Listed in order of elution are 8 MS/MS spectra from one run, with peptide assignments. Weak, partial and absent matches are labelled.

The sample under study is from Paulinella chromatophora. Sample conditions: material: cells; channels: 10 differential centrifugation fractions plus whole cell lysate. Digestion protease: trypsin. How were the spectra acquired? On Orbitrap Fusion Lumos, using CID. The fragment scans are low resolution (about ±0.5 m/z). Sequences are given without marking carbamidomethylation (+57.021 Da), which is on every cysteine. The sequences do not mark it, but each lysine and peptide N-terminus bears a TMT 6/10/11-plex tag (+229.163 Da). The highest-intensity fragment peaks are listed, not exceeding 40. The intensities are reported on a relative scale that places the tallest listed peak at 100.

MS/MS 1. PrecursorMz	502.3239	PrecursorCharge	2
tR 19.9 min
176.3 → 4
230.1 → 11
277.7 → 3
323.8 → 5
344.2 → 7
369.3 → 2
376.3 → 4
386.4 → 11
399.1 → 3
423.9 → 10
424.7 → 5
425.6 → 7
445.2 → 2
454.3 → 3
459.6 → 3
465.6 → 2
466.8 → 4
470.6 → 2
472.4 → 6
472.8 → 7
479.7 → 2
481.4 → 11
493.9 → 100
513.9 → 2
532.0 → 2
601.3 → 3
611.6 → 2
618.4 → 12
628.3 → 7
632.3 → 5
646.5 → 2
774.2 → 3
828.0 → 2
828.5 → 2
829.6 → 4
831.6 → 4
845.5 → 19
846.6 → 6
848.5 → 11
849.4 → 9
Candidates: unidentified

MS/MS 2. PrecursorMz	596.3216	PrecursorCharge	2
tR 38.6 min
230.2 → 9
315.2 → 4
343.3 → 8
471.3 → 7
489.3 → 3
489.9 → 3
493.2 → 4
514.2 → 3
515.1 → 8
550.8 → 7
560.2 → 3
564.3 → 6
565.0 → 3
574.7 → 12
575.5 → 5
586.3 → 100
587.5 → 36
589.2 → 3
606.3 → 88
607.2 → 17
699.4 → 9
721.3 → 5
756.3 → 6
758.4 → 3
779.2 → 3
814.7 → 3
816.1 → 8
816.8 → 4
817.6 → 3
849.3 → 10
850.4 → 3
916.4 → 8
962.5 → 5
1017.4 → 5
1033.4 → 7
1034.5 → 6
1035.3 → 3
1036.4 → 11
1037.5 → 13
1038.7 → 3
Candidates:
1) LQDIGCTR | 0.99
PTMs: only the fixed ones
Elemental formula: C46[13C]4H87N14[15N]O16S
Calculated monoisotopic mass: 1190.6280 Da
Error: +0.5 ppm
Bond coverage: 7 of 7
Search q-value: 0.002
Fragment annotation: 493.2 y4+, 606.3 y5+, 721.3 y6+, 849.3 y7+, 343.3 b1+, 471.3 b2+, 586.3 b3+, 699.4 b4+, 756.3 b5+, 916.4 b6+, 1017.4 b7+, 589.2 y5-NH3+, 315.2 a1+, 607.2 y5+ isotope, 850.4 y7+ isotope

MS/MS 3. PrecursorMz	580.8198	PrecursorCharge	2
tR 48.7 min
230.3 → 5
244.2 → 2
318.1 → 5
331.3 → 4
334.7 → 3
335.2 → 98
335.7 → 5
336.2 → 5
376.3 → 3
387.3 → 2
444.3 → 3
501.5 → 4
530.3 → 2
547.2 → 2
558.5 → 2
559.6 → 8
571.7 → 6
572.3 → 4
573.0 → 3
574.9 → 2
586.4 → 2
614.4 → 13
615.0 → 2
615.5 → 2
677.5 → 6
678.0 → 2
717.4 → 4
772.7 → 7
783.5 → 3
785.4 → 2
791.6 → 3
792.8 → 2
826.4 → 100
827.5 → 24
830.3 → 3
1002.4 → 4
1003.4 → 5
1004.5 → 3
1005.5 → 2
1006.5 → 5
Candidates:
1) TIGLPDCR | 0.70
Fragment annotation: 335.2 y2+, 547.2 y4+, 717.4 y6+, 830.3 y7+, 331.3 b1+, 444.3 b2+, 501.5 b3+, 614.4 b4+, 826.4 b6+, 318.1 y2-NH3+, 530.3 y4-NH3+, 827.5 b6+ isotope

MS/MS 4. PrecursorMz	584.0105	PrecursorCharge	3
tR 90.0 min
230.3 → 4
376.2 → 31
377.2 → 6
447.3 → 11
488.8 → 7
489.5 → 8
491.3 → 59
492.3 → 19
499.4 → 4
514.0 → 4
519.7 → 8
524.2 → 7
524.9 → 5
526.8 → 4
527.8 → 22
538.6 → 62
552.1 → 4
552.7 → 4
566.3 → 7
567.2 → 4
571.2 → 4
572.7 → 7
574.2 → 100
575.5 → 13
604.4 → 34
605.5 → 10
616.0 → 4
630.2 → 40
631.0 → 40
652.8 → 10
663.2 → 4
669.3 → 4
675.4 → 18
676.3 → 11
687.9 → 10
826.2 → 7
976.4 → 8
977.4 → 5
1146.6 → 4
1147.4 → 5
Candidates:
1) IGYVAQDVAIDK | 0.98
PTMs: only the fixed ones
Elemental formula: C74[13C]8H134N16[15N]2O23
Calculated monoisotopic mass: 1749.0078 Da
Error: +1.1 ppm
Bond coverage: 5 of 11
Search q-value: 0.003
Fragment annotation: 376.2 y1+, 491.3 y2+, 604.4 y3+, 675.4 y4+, 976.4 b7+, 488.8 b7++, 538.6 b8++, 1146.6 b9+, 574.2 b9++, 630.2 b10++, 687.9 b11++, 377.2 y1+ isotope, 492.3 y2+ isotope, 605.5 y3+ isotope, 977.4 b7+ isotope

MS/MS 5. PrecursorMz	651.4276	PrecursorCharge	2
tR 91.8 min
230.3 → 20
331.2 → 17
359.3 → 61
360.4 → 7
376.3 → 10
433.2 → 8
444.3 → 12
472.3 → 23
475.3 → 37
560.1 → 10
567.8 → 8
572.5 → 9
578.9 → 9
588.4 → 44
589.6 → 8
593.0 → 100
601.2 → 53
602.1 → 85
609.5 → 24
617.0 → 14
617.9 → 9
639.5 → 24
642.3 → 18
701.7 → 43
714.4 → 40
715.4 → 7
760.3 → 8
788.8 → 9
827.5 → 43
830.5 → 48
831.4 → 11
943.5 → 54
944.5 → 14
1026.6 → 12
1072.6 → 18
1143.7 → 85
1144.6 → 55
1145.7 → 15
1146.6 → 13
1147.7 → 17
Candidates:
1) EIEIIKV | 0.95
PTMs: only the fixed ones
Elemental formula: C55[13C]8H110N10[15N]2O16
Calculated monoisotopic mass: 1300.8372 Da
Error: +2.7 ppm
Bond coverage: 6 of 6
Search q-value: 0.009
Fragment annotation: 475.3 y2+, 588.4 y3+, 701.7 y4+, 830.5 y5+, 943.5 y6+, 359.3 b1+, 472.3 b2+, 601.2 b3+, 714.4 b4+, 827.5 b5+, 593.0 b6++, 331.2 a1+, 444.3 a2+, 642.3 parent-H2O++, 360.4 b1+ isotope, 589.6 y3+ isotope, 715.4 b4+ isotope, 831.4 y5+ isotope, 944.5 y6+ isotope

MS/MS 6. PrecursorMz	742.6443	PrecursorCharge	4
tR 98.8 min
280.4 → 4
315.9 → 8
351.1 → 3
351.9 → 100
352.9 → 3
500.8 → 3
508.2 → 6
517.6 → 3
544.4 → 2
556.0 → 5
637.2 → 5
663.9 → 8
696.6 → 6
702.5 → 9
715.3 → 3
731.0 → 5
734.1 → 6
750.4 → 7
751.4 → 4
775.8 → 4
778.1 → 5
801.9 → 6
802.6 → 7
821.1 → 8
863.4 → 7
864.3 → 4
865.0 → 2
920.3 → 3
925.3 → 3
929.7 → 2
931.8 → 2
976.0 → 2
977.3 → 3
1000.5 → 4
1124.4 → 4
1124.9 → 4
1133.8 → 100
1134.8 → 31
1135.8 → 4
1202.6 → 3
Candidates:
1) KDPPVDESYLYTTHLLEFGER | 0.99
PTMs: only the fixed ones
Elemental formula: C130[13C]8H209N29[15N]2O41
Calculated monoisotopic mass: 2966.5431 Da
Error: +1.7 ppm
Bond coverage: 10 of 20
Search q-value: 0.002
Fragment annotation: 508.2 y4+, 637.2 y5+, 750.4 y6+, 863.4 y7+, 1000.5 y8+, 500.8 y8++, 1202.6 y10+, 865.0 y14++, 1133.8 y19++, 702.5 b2+, 351.9 b2++, 663.9 b8++, 801.9 b10++, 751.4 y6+ isotope, 864.3 y7+ isotope

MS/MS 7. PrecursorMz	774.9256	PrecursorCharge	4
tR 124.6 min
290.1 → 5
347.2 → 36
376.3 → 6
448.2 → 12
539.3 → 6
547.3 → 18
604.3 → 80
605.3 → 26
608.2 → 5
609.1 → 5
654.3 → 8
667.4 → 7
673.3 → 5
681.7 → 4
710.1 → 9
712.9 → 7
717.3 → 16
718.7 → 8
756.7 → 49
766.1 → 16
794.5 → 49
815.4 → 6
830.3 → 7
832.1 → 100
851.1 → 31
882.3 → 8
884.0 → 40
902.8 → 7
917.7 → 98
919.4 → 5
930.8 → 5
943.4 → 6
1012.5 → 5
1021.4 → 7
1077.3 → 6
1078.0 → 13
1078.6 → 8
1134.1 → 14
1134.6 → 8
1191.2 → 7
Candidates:
1) FEDAEAPLLEERPINSIILLGVTGDR | 0.90
PTMs: only the fixed ones
Elemental formula: C135[13C]4H227N34[15N]O44
Calculated monoisotopic mass: 3095.6706 Da
Error: +0.9 ppm
Bond coverage: 10 of 25
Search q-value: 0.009
Fragment annotation: 290.1 y2+, 347.2 y3+, 448.2 y4+, 547.3 y5+, 604.3 y6+, 717.3 y7+, 830.3 y8+, 943.4 y9+, 815.4 b12++, 1021.4 b16++, 1078.0 b17++, 1134.1 b18++, 605.3 y6+ isotope

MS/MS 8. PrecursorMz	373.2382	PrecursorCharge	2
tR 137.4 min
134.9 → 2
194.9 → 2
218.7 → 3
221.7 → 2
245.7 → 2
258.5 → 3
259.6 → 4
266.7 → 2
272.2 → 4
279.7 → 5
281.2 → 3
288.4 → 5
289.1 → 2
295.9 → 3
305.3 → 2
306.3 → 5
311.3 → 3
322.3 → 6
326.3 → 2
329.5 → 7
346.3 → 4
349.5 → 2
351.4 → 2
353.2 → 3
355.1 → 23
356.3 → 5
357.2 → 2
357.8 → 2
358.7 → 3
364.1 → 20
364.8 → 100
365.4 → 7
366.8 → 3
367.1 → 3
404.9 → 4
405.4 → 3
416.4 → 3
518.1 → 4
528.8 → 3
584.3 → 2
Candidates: no confident match